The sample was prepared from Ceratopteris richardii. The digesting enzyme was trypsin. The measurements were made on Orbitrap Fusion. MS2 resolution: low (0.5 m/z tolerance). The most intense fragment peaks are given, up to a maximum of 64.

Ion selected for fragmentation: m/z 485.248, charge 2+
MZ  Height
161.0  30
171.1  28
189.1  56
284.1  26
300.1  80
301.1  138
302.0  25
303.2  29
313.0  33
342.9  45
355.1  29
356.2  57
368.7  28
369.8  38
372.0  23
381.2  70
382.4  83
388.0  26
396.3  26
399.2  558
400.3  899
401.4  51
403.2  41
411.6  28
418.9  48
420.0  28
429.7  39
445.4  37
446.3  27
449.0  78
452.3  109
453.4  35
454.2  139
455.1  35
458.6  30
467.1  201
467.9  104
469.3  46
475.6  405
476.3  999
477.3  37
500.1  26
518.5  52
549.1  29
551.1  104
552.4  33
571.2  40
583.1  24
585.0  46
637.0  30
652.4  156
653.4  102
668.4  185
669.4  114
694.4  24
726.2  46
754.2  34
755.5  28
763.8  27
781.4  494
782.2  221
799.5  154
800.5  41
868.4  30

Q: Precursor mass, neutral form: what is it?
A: Take the m/z, subtract 1.00728, multiply what remains by 2, and you get 968.481 Da.

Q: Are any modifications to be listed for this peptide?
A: No.

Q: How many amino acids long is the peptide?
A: 9 residues in total.

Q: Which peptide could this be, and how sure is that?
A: TSETVASFK
Estimated confidence: near certain

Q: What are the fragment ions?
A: a_2 = 161.0 | b_2-H2O = 171.1 | b_2 = 189.1 | b_3-H2O = 300.1 | b_3-NH3 = 301.1 | y_3 = 381.2 | y_7-H2O^2 = 382.4 | y_4 = 452.3 | y_4 M+1 = 453.4 | prec-H2O^2 = 476.3 | y_5 = 551.1 | b_6-H2O = 571.2 | y_6 = 652.4 | y_7 = 781.4 | y_7 M+1 = 782.2 | y_8 = 868.4

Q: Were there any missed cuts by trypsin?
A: No.